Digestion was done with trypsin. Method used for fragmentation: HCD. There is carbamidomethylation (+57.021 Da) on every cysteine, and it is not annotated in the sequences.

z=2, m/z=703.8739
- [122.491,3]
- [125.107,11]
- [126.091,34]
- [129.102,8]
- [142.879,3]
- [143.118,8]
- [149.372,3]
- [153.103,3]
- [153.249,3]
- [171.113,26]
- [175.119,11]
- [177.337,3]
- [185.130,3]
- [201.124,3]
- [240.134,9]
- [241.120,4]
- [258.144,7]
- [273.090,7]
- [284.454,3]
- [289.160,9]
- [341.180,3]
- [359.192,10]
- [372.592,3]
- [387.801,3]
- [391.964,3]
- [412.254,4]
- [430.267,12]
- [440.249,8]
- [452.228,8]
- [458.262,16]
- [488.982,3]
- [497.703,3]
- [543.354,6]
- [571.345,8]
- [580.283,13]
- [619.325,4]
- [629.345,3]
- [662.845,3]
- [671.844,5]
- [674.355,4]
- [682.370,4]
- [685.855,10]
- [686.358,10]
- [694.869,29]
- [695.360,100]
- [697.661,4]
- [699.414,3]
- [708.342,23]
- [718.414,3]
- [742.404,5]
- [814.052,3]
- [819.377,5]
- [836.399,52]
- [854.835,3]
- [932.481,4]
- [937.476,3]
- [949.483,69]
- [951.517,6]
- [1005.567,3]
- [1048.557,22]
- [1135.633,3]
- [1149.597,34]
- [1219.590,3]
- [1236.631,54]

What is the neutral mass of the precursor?
Multiplying (m/z − 1.00728) by 2 gives a neutral mass of 1405.733 Da.

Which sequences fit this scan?
[Acetyl]-KSTVLQQQYNR
Chance of being right: 99%

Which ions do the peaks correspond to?
- y1, 175.119
- y2, 289.160
- y3, 452.228
- y4, 580.283
- y5, 708.342
- y6, 836.399
- y7, 949.483
- y8, 1048.557
- y9, 1149.597
- y10, 1236.631
- b1, 171.113
- b2, 258.144
- b3, 359.192
- b4, 458.262
- b5, 571.345
- y6-17, 819.377
- b2-18, 240.134
- b2-17, 241.120
- b3-18, 341.180
- b4-18, 440.249
- b6-17, 682.370
- a1, 143.118
- a4, 430.267
- prec-18^2+, 694.869
- prec-17^2+, 695.360
- int TV, 201.124